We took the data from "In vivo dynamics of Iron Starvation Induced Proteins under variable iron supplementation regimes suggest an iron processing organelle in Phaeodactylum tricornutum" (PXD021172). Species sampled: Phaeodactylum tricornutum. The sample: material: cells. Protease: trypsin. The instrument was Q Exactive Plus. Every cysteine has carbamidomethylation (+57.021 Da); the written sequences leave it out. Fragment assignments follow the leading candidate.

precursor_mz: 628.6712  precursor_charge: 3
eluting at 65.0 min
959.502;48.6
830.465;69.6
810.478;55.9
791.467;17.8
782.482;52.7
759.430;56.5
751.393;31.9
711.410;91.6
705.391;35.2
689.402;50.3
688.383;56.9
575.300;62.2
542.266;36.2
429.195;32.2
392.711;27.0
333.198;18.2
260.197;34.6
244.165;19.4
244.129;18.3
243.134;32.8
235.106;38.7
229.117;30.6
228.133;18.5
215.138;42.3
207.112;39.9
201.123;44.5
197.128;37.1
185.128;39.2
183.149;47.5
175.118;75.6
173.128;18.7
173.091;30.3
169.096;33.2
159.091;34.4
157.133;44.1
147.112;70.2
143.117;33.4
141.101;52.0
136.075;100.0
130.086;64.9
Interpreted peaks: 130.086 -> y1-NH3; 147.112 -> y1; 183.149 -> a2; 260.197 -> y2; 429.195 -> internal AIED; 575.300 -> y5; 688.383 -> y6; 759.430 -> y7; 830.465 -> y8; 959.502 -> y9
Proposed sequence: IPADDKTALEAAIEDAIK
How sure: fairly confident, 90%
Share of listed intensity explained: 31%; Cleavages seen: 7 of 17; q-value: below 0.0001; Stretches of unproven order: I1-L9, E14-A16